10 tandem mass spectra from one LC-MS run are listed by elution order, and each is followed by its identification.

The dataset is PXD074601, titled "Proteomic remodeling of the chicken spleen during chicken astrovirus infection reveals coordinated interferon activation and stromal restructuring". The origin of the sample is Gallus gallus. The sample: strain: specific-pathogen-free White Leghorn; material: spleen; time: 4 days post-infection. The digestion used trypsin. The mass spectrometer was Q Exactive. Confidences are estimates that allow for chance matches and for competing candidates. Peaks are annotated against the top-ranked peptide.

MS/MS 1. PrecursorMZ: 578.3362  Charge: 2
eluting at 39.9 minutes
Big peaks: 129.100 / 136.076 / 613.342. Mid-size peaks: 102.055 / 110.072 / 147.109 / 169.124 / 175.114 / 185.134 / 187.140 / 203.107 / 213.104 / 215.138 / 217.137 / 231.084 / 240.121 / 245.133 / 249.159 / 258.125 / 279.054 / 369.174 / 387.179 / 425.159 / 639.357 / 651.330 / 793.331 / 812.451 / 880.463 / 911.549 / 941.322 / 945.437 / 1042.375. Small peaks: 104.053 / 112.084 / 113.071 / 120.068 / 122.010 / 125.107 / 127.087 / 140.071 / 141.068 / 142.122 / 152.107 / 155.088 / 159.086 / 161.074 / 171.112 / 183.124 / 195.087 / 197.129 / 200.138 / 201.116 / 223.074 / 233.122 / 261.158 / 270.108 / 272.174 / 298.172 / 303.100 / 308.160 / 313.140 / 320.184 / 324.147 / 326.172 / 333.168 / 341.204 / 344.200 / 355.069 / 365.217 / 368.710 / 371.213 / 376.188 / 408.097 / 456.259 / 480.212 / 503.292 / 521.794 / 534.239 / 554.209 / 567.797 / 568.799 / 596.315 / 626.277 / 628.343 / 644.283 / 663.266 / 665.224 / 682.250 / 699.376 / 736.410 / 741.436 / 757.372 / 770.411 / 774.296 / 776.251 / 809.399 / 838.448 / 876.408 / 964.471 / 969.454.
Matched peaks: 613.342 y5+ | 741.436 y6+ | 911.549 y8+ | 521.794 y9++ | 245.133 b2+ | 344.200 b3+ | 272.174 b5++ | 596.315 y5-NH3+ | 736.410 b7-H2O+ | 368.710 b7-H2O++ | 217.137 a2+ | 104.053 imm(M)
ID: IMVAKPNNLR (90%)
Intensity explained: 13%
Protein: FAS-associated death domain protein (FADD, F1NKQ7)
Species: Gallus gallus

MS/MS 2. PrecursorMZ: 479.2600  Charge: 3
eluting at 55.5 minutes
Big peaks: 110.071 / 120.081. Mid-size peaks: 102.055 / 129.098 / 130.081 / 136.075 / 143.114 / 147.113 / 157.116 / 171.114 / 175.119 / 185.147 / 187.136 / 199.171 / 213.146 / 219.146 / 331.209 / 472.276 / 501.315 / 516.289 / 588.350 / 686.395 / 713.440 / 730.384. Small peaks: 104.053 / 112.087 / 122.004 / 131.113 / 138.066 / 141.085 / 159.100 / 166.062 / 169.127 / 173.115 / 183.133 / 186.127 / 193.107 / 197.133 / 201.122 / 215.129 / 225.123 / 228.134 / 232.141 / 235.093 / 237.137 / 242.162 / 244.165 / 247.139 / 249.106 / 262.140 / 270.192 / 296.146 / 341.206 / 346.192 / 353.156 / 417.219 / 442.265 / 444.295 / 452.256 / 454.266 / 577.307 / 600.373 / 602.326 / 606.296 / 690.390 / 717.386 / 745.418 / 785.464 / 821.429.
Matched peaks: 175.119 y1+ | 232.141 y2+ | 331.209 y3+ | 444.295 y4+ | 501.315 y5+ | 588.350 y6+ | 717.386 y7+ | 606.296 b7+ | 102.055 imm(E) | 110.071 imm(H) | 112.087 imm(R-NH3)
ID: VSAHGPGLESGLVGR (99%)
Intensity explained: 20%
Protein: CgABP260 (Q90WF0)
Species: Gallus gallus

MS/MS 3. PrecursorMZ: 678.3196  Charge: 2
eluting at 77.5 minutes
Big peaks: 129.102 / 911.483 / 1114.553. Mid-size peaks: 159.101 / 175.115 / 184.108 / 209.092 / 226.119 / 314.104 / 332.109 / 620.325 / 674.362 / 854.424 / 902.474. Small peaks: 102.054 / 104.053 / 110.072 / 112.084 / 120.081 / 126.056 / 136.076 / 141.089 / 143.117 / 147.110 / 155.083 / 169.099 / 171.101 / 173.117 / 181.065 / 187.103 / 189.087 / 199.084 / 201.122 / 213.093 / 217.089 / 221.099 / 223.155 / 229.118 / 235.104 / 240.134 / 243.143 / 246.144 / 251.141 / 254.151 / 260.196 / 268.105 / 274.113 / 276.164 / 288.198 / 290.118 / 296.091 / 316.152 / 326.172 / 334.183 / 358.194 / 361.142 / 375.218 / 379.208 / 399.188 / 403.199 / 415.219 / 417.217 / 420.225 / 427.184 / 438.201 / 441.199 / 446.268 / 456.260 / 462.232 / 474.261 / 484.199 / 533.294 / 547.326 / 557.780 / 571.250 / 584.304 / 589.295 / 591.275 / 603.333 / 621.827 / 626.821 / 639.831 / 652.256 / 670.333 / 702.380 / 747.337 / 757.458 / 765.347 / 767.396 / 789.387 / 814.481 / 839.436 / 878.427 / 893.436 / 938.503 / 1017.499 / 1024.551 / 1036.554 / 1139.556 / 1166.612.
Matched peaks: 260.196 y2+ | 375.218 y3+ | 446.268 y4+ | 533.294 y5+ | 620.325 y6+ | 767.396 y7+ | 854.424 y8+ | 1139.556 y11+ | 332.109 b3+ | 129.102 y1-H2O+ | 358.194 y3-NH3+ | 893.436 y9-H2O+ | 314.104 b3-H2O+ | 427.184 b4-H2O+ | 484.199 b5-H2O+ | 102.054 a1+ | 189.087 a2+ | 120.081 imm(F)
ID: ESDLGSFSSADLK (99%)
Intensity explained: 24%

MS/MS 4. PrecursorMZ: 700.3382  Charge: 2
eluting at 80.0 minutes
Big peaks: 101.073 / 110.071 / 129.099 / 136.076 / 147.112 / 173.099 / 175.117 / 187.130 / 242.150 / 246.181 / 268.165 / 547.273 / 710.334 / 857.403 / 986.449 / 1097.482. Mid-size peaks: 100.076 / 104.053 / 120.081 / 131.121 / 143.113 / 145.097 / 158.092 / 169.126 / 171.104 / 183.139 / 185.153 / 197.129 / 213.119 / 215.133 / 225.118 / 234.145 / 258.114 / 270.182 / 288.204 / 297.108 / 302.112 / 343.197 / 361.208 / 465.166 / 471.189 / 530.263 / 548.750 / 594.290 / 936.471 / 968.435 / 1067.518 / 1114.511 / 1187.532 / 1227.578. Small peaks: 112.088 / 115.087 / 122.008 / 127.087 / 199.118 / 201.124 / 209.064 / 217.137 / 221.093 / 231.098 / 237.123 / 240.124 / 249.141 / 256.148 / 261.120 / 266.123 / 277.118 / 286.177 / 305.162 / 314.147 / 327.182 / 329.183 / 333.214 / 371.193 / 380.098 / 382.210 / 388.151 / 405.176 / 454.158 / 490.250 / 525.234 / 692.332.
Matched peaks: 147.112 y1+ | 246.181 y2+ | 361.208 y3+ | 490.250 y4+ | 547.273 y5+ | 710.334 y6+ | 857.403 y7+ | 986.449 y8+ | 1114.511 y9+ | 1227.578 y10+ | 286.177 b3+ | 343.197 y3-H2O+ | 692.332 y6-H2O+ | 968.435 y8-H2O+ | 1097.482 y9-NH3+ | 548.750 y9-H2O++ | 268.165 b3-H2O+ | 145.097 a2+ | 221.093 int. YG | 242.150 int. LQ | 277.118 int. EF | 371.193 int. LQE | 405.176 int. QEF | 120.081 imm(F) | 136.076 imm(Y)
ID: ATLQEFYGEDVK (99%)
Intensity explained: 46%
Protein: Aldehyde dehydrogenase (ALDH3A2, A0A8V1AKL9)
Species: Gallus gallus

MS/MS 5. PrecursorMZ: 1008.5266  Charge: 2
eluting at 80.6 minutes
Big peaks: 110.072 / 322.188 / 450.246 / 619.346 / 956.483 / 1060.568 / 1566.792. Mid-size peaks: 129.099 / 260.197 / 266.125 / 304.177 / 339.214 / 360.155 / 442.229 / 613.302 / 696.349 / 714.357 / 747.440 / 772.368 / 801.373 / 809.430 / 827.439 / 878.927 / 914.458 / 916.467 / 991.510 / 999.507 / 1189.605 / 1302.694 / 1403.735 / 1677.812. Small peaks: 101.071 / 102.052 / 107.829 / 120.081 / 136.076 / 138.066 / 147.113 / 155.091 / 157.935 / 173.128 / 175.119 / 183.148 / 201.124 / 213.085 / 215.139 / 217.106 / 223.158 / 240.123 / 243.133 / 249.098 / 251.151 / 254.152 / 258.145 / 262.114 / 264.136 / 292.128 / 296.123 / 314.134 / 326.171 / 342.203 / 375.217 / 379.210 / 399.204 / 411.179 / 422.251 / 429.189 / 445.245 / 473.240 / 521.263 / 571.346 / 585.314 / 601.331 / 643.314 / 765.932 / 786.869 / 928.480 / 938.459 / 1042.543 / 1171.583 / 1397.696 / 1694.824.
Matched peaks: 147.113 y1+ | 260.197 y2+ | 619.346 y5+ | 747.440 y6+ | 1060.568 y9+ | 1189.605 y10+ | 1302.694 y11+ | 1403.735 y12+ | 1566.792 y13+ | 916.467 y15++ | 322.188 b3+ | 450.246 b4+ | 613.302 b5+ | 714.357 b6+ | 827.439 b7+ | 956.483 b8+ | 1397.696 b12+ | 878.927 b15++ | 601.331 y5-H2O+ | 1042.543 y9-H2O+ | 1171.583 y10-H2O+ | 304.177 b3-H2O+ | 696.349 b6-H2O+ | 809.430 b7-H2O+ | 422.251 a4+ | 585.314 a5+ | 999.507 parent-H2O++ | 215.139 int. TL | 243.133 int. LE | 251.151 int. LH | 258.145 int. EK | 264.136 int. QY-CO | 266.125 int. HQ | 292.128 int. QY | 296.123 int. EPS-H2O | 314.134 int. EPS | 360.155 int. PFD | 379.210 int. LHQ | 429.189 int. HQY | 442.229 int. PSEK | 473.240 int. PFDL | 101.071 imm(Q) | 110.072 imm(H) | 120.081 imm(F) | 136.076 imm(Y)
ID: ALHQYTLEPSEKPFDLK (99%)
Intensity explained: 77%

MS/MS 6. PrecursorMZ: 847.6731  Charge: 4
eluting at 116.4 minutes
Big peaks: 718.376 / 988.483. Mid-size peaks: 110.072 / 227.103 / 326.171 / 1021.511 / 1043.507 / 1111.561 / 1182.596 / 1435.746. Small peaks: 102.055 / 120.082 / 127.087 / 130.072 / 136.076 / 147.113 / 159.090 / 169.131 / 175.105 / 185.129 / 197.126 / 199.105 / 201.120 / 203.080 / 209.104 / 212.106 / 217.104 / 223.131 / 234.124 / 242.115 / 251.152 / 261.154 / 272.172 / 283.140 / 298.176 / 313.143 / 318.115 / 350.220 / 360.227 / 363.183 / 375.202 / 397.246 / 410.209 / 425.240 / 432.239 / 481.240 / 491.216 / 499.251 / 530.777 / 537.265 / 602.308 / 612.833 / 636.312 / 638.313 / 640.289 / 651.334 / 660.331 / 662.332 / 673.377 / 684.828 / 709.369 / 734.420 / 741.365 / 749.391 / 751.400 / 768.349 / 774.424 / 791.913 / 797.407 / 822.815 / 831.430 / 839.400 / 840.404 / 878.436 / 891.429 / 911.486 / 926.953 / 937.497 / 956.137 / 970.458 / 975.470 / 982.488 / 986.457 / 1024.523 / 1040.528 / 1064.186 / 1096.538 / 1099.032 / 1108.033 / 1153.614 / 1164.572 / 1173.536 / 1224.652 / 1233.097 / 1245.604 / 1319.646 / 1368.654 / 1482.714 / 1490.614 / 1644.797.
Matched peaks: 537.265 y5+ | 638.313 y6+ | 751.400 y7+ | 937.497 y9+ | 1024.523 y10+ | 1111.561 y11+ | 1182.596 y12+ | 1319.646 y13+ | 660.331 y13++ | 1482.714 y14+ | 1043.507 y19++ | 1108.033 y20++ | 1164.572 y21++ | 1233.097 y22++ | 956.137 y27+++ | 988.483 y28+++ | 1021.511 y29+++ | 1644.797 y31++ | 197.126 b2+ | 326.171 b3+ | 425.240 b4+ | 530.777 b11++ | 130.072 y2-NH3++ | 217.104 y4-NH3++ | 651.334 y13-H2O++ | 986.457 y18-NH3++ | 1099.032 y20-H2O++ | 169.131 a2+ | 298.176 a3+ | 397.246 a4+ | 209.104 int. HA | 227.103 int. PE | 242.115 int. PSG | 251.152 int. HI | 350.220 int. VHI | 491.216 int. EPYT | 499.251 int. PSGASV | 102.055 imm(E) | 110.072 imm(H) | 136.076 imm(Y)
ID: VPEVPSGASVHIEPYTELYHASSSVITSSSTR (99%)
Intensity explained: 54%
Protein: Nidogen 1 (NID1, A0A8V0Y357)
Species: Gallus gallus
Further peaks fit a co-eluting peptide: AMDSDWFAQNYMGR, charge 2, m/z 846.35; its peaks: 318.115 b3+ | 363.183 y3+ | 640.289 y5+ | 768.349 y6+

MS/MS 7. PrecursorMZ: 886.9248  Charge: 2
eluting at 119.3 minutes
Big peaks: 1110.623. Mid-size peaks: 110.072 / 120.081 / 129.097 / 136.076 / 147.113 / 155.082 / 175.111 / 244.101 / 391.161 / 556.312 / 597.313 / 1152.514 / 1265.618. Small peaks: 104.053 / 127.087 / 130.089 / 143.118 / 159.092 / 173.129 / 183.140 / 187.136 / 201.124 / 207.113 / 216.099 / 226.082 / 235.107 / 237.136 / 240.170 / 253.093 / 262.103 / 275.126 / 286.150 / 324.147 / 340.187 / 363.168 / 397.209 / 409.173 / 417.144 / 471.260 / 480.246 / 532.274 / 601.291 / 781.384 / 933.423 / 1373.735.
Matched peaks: 147.113 y1+ | 601.291 y4+ | 1152.514 y9+ | 1265.618 y10+ | 262.103 b3+ | 409.173 b4+ | 391.161 b4-H2O+ | 104.053 imm(M) | 110.072 imm(H) | 120.081 imm(F) | 159.092 imm(W)
ID: SSSFVLDDALHHMWK (90%)
Intensity explained: 28%
Protein: Chromosome 6 open reading frame 58 (C6orf58, A0A8V0XDY7)
Species: Gallus gallus

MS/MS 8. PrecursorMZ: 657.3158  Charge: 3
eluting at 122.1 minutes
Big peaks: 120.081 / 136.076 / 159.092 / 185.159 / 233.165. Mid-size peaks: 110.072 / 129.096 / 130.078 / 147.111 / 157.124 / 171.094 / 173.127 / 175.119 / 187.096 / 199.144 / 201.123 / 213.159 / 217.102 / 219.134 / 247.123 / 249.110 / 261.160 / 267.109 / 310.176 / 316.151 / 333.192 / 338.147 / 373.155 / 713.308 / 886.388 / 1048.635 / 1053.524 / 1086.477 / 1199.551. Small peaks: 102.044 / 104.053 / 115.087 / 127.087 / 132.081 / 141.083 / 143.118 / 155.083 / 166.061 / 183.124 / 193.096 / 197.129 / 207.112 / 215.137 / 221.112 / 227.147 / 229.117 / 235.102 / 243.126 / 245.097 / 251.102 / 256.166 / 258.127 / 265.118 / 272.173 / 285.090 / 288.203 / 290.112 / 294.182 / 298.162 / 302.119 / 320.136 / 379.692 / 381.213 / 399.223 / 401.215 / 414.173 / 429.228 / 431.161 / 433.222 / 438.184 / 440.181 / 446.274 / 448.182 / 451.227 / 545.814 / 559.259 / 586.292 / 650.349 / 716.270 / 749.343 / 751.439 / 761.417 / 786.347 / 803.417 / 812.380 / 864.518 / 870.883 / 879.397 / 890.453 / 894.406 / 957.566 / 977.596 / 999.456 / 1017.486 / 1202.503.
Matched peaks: 147.111 y1+ | 310.176 y2+ | 586.292 y4+ | 749.343 y5+ | 886.388 y6+ | 1086.477 y8+ | 1199.551 y9+ | 786.347 y12++ | 879.397 y13++ | 213.159 b2+ | 870.883 y13-NH3++ | 440.181 int. YFE | 451.227 int. IAEH | 110.072 imm(H) | 120.081 imm(F) | 136.076 imm(Y) | 159.092 imm(W)
ID: IVWDEQIAEHYFEYK (99%)
Intensity explained: 31%
Protein: Chitinase domain-containing protein 1 (CHID1, A0A8V0ZRT1)
Species: Gallus gallus

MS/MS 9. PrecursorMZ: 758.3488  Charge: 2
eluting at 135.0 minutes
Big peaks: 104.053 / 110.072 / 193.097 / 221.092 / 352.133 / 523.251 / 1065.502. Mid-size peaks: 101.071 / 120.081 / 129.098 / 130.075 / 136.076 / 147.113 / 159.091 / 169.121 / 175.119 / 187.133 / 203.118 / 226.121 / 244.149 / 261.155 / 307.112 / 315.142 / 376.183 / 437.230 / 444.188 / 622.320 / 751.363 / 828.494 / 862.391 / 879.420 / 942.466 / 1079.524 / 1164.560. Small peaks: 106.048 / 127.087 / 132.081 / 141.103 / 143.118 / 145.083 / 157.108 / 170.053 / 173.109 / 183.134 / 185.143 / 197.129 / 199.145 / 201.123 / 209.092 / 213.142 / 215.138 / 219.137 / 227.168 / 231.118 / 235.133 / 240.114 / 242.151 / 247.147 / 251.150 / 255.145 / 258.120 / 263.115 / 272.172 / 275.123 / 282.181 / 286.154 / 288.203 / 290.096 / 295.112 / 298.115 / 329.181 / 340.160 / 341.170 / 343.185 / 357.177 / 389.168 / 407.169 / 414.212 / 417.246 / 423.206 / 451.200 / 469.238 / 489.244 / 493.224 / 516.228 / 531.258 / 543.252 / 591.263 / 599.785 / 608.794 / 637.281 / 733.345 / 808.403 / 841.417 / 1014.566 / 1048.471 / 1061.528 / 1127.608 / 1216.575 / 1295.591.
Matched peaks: 147.113 y1+ | 261.155 y2+ | 376.183 y3+ | 523.251 y4+ | 622.320 y5+ | 751.363 y6+ | 879.420 y7+ | 1065.502 y8+ | 1164.560 y9+ | 221.092 b2+ | 352.133 b3+ | 451.200 b4+ | 637.281 b5+ | 733.345 y6-H2O+ | 862.391 y7-NH3+ | 1048.471 y8-NH3+ | 193.097 a2+ | 423.206 a4+ | 231.118 int. MV | 286.154 int. VW | 295.112 int. YM | 357.177 int. QEV | 414.212 int. VWQ | 444.188 int. WQE | 543.252 int. VWQE | 101.071 imm(Q) | 104.053 imm(M) | 120.081 imm(F) | 136.076 imm(Y) | 159.091 imm(W)
ID: GYMVWQEVFDNK (99%)
Intensity explained: 52%
Protein: Beta-hexosaminidase (HEXB, F1NTQ2)
Species: Gallus gallus

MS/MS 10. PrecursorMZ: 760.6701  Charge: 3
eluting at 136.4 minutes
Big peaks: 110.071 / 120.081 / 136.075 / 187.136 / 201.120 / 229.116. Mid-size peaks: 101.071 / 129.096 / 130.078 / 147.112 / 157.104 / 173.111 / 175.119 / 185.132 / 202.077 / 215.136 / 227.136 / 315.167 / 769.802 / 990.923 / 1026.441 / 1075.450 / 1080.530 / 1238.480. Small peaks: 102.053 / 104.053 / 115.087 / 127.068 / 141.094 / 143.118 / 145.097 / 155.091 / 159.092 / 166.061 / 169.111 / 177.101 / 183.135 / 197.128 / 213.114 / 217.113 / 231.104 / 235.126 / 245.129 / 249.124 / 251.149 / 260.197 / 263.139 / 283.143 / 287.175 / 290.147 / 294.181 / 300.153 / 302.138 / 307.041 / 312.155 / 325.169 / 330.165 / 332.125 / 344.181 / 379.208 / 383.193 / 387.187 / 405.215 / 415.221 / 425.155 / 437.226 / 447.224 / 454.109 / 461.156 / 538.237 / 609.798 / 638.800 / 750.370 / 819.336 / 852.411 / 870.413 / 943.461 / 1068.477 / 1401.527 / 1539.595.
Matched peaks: 147.112 y1+ | 425.155 y3+ | 461.156 y7++ | 1238.480 y10+ | 1401.527 y11+ | 769.802 y12++ | 819.336 y13++ | 990.923 y16++ | 1026.441 y17++ | 229.116 b2+ | 300.153 b3+ | 383.193 b4-H2O+ | 201.120 a2+ | 251.149 int. IH | 344.181 int. TEL | 102.053 imm(E) | 110.071 imm(H) | 120.081 imm(F) | 136.075 imm(Y)
ID: DLATELVHYGFIHEDDC[+45.9877]EK (99%)
Intensity explained: 42%
Protein: Nuclear receptor binding protein 2 (A0A8V0Y002)
Species: Gallus gallus